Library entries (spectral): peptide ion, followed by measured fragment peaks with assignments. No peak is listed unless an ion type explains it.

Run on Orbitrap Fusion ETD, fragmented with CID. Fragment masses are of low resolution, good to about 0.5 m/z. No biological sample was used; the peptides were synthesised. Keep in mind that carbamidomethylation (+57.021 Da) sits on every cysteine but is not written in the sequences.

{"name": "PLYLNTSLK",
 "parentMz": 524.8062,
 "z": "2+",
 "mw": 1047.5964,
 "peakList": {"838.37": [100, "y7"],"839.38": [27, "y7 iso1"],"675.36": [22, "y6"],"183.11": [20, "a2"],"211.09": [17, "b2"],"515.90": [16, "precursor-H2O++"],"951.43": [11, "y8"],"562.21": [11, "y5"],"374.13": [10, "b3"],"487.30": [8, "b4"],"952.45": [4, "y8 iso1"],"676.39": [4, "y6 iso1"],"820.38": [3, "y7-H2O"],"488.17": [3, "b4 iso1"],"375.13": [2, "b3 iso1"],"459.20": [2, "a4"],"448.28": [2, "y4"],"563.29": [2, "y5 iso1"],"347.16": [2, "y3"],"902.44": [1, "b8"]}}
Confidence: 99%

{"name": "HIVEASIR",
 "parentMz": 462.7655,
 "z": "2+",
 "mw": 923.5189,
 "peakList": {"674.28": [100, "y6"],"251.05": [37, "b2"],"223.08": [31, "a2"],"453.56": [31, "precursor-H2O++"],"675.27": [20, "y6 iso1"],"787.36": [18, "y7"],"575.23": [11, "y5"],"446.26": [9, "y4"],"332.19": [7, "b3-H2O"],"350.18": [4, "b3"],"788.38": [4, "y7 iso1"],"447.33": [4, "y4 iso1"],"479.28": [3, "b4"],"576.19": [3, "y5 iso1"]}}
Confidence: 99%

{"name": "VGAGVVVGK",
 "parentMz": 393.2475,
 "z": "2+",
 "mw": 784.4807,
 "peakList": {"629.35": [100, "y7"],"686.35": [92, "y8"],"558.27": [58, "y6"],"157.02": [38, "b2"],"402.21": [35, "y4"],"687.33": [20, "y8 iso1"],"303.15": [18, "y3"],"630.32": [18, "y7 iso1"],"228.05": [17, "b3"],"204.07": [16, "y2"],"483.14": [16, "b6"],"501.30": [13, "y5"],"582.27": [13, "b7"],"186.05": [13, "y2-H2O"],"315.22": [12, "y7++"],"285.08": [10, "b4 or y3-H2O"],"559.25": [10, "y6 iso1"],"129.02": [10, "a2 or y1-H2O"],"356.13": [8, "a5"],"403.22": [4, "y4 iso1"],"554.29": [4, "a7"],"257.10": [3, "a4"],"502.30": [3, "y5 iso1"],"455.19": [3, "a6"],"564.25": [3, "b7-H2O"],"583.31": [3, "b7 iso1"]}}
Confidence: 99%